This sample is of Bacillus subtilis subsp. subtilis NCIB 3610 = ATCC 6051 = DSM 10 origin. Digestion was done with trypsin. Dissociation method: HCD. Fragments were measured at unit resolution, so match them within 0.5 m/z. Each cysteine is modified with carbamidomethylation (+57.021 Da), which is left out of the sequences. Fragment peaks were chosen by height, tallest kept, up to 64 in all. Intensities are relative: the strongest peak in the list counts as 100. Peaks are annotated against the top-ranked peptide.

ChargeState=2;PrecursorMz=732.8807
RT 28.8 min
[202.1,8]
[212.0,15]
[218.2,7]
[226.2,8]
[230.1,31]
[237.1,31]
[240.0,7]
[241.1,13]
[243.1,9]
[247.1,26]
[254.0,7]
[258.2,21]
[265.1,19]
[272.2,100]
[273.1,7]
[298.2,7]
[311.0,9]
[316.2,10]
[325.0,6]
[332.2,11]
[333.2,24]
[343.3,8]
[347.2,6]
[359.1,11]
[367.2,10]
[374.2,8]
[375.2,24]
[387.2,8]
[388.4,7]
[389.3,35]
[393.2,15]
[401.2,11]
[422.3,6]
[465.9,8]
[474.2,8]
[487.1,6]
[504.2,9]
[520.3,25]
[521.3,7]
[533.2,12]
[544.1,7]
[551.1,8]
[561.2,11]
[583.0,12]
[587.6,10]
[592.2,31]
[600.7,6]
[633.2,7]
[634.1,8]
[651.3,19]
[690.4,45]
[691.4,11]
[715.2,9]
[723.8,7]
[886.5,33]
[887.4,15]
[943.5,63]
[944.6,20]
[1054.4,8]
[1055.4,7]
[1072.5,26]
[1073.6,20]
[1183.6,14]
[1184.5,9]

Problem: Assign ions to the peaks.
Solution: 943.5 y10 | 690.4 y7 | 389.3 y4 | 886.5 y9 | 237.1 a2 | 247.1 b2-H2O | 1072.5 y11 | 520.3 y5 | 375.2 b3-H2O | 258.2 y2-NH3 | 944.6 y10 iso1 | 1073.6 y11 iso1 | 265.1 b2 | 393.2 b3 | 887.4 y9 iso1 | 1183.6 y12-NH3 | 691.4 y7 iso1 | 332.2 y3 | 561.2 b5-H2O | 504.2 b4-H2O | 1184.5 y12-NH3 iso1 | 551.1 a5 | 1054.4 y11-H2O | 521.3 y5 iso1 | 723.8 precursor-H2O²⁺ | 600.7 y12²⁺

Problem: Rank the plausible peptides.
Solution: YTQEGPVGLMGGKK
Posterior probability: 0.99

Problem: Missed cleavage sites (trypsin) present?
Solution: Missed cleavage count: 1; located after K13.